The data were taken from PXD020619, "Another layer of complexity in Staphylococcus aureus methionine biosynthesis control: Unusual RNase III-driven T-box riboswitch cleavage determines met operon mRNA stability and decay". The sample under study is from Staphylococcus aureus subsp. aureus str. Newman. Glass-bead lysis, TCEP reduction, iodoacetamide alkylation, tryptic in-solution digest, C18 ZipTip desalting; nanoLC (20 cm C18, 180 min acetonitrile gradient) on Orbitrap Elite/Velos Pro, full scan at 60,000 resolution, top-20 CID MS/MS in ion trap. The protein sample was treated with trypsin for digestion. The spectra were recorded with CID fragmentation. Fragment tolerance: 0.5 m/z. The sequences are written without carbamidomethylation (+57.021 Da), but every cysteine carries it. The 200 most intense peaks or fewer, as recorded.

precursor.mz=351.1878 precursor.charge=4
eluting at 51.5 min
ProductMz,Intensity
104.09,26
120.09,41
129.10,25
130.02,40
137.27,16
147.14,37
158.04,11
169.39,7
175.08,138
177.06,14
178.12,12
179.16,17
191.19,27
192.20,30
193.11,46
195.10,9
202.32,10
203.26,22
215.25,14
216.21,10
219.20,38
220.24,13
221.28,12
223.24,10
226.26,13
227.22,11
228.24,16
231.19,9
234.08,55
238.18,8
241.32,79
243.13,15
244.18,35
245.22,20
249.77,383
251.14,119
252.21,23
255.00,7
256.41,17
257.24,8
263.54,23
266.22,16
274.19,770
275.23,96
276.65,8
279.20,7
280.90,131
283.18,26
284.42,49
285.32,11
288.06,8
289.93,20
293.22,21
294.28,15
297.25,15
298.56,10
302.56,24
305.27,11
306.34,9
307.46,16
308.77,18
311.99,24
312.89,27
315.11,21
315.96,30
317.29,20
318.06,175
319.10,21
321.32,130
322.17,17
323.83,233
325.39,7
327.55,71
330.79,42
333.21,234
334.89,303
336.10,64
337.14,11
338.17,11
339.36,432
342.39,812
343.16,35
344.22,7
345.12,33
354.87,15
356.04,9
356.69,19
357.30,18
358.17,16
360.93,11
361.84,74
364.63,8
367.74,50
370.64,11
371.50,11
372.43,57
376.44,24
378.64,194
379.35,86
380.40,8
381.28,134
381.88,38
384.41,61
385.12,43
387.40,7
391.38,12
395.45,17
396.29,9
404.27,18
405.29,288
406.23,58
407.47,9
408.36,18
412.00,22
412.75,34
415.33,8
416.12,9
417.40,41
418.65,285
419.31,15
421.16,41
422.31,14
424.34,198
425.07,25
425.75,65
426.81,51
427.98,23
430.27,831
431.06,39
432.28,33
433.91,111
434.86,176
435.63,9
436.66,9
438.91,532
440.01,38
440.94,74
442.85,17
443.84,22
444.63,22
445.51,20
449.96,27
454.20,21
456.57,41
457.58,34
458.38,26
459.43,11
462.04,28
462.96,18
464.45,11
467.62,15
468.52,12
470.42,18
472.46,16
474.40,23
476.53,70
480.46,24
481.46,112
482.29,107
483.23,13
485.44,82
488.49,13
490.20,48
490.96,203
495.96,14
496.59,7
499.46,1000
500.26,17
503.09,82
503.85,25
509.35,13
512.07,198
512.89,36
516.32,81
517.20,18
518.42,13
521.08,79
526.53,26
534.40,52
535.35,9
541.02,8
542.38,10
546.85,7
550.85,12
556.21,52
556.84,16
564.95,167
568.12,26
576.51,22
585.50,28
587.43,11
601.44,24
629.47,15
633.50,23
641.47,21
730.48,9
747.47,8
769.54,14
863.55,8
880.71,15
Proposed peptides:
#1 LHQFDKVEMVR: 0.99
Monoisotopic mass: 1400.7235 Da; Error: -1.0 ppm; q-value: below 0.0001; Protein: Serine--tRNA ligase (serS, A6QD48); Residues: 278-288; Taxon: Staphylococcus aureus; Neutral mass: 1400.722 Da
Peak annotations:
175.08: y1
274.19: y2
405.29: y3
534.40: y4
381.28: y6(2+)
438.91: y7(2+)
512.07: y8(2+)
251.14: b2
379.35: b3
321.32: b5(2+)
434.86: b7(2+)
499.46: b8(2+)
333.21: b8(3+)
564.95: b9(2+)
516.32: y4-18
104.09: imm. M
120.09: imm. F
380.40: b3 iso1
406.23: y3 iso1
517.20: y4-18 iso1
535.35: y4 iso1